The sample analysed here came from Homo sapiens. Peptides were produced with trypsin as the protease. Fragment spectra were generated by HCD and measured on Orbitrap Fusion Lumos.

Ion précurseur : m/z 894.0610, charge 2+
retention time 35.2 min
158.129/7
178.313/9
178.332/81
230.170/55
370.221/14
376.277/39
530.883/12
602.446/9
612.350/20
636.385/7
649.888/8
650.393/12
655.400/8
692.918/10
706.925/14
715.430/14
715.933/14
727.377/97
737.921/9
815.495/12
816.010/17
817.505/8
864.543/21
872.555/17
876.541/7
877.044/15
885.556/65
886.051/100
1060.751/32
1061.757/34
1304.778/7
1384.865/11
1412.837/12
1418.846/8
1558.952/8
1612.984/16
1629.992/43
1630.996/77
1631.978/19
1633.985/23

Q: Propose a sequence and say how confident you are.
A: VGGRLEDTK(+229.16)LIK(+229.16), near certain

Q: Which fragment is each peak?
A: 230.170 (whole tag); 370.221 (b4); 376.277 (y1); 602.446 (y3); 612.350 (b6); 649.888 (b10++); 650.393 (b10++ M+1); 727.377 (b7); 885.556 (p-NH3++); 886.051 (p-NH3++ M+1); 1060.751 (y5); 1061.757 (y5 M+1)

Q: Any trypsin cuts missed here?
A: 2 in total, after R4 and K9.

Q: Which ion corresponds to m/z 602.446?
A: m/z 602.446 = y3; the last 3 residues (LIK), charge 1+.

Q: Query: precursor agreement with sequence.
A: Calculation gives m/z 894.0614, hence an error of -0.4 ppm.